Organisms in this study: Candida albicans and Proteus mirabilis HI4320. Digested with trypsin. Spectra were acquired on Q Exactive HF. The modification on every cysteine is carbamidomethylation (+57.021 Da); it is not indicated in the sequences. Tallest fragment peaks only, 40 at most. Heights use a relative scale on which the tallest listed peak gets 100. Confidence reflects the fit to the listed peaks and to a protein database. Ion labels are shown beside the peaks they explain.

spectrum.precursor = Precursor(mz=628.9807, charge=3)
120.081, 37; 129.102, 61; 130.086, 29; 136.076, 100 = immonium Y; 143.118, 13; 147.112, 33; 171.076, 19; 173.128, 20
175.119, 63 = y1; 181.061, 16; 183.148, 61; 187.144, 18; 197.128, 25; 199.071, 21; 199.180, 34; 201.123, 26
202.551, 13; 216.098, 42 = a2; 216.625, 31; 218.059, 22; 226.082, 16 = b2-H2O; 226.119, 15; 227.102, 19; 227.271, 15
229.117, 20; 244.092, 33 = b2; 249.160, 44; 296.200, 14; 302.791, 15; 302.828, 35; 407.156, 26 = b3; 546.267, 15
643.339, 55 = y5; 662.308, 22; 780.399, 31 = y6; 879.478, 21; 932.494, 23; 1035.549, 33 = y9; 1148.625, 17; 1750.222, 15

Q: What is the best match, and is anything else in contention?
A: NEYIGCIGVVHPELER
Conf.: confident

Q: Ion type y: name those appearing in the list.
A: y1, y5, y6 and y9.

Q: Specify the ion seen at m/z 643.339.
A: That peak, m/z 643.339, is y5: the last 5 residues (PELER), charge 1+.

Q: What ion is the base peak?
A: Assignment for m/z 136.076: immonium Y, i.e. the immonium ion of tyrosine.

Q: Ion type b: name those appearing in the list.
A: b2 and b3.